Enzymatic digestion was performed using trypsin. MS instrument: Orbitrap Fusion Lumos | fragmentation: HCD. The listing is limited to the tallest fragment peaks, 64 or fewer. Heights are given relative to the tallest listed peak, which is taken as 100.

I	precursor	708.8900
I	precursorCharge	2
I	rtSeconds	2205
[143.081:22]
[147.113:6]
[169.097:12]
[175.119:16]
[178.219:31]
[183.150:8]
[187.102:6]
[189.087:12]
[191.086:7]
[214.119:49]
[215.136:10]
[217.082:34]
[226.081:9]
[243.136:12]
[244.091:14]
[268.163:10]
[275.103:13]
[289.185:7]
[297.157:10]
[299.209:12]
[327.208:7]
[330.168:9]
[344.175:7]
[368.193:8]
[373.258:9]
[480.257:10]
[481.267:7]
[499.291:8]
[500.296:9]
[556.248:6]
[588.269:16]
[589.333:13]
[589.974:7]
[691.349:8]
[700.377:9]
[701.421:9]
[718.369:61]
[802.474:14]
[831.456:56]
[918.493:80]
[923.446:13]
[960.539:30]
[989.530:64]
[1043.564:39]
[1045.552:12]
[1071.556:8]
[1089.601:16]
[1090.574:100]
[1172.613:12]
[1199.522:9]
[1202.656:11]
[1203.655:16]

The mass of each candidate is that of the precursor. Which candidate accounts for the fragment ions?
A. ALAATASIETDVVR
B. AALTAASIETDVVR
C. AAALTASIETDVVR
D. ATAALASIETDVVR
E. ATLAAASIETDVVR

C fits best. Matching the b and y ions to the spectrum gives 10 for A, 9 for B, 13 for C, 8 for D and 8 for E.

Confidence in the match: 99%
Peak labels:
b(2) 143.081
y(1) 175.119
internal TD-CO 189.087
b(3) 214.119
internal TD 217.082
internal IE 243.136
a(4) 299.209
b(4) 327.208
internal SIE 330.168
y(3) 373.258
b(6) 499.291
y(5) 589.333
prec-NH3++ 700.377
y(6) 718.369
y(7) 831.456
y(8) 918.493
y(9) 989.530
y(10) 1090.574
y(11) 1203.655